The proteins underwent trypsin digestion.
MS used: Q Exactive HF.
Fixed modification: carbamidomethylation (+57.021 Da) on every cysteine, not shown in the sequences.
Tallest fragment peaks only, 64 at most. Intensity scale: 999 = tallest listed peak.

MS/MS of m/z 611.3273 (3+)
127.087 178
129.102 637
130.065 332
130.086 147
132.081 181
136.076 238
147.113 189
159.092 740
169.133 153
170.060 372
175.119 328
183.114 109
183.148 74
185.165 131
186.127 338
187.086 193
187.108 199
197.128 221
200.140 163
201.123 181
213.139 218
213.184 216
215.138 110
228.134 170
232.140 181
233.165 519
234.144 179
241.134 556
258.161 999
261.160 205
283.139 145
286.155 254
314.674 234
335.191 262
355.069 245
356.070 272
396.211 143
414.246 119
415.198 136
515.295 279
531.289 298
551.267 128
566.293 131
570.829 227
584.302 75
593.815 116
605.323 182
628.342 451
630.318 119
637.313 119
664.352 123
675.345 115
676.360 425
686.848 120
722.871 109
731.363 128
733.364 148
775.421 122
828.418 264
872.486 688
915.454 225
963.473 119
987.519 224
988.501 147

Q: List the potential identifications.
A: WVFLNGKDPVANGVTSK [very strong]

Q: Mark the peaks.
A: y1 147.113 | y2 234.144 | y3 335.191 | y6 605.323 | y7 676.360 | y9 872.486 | b2 286.155 | y1-H2O 129.102 | y1-NH3 130.086 | a2 258.161 | imm(W) 159.092

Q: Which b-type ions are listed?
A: b2.

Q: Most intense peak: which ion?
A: The ion a2 accounts for m/z 258.161: the first 2 residues (WV), charge 1+, minus CO.

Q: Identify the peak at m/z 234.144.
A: Identity of m/z 234.144: y2 - the last 2 residues (SK), charge 1+.

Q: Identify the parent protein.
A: C-type lectin domain-containing protein (DPMN_135408, A0A9D4G1U8), residues 210 to 226.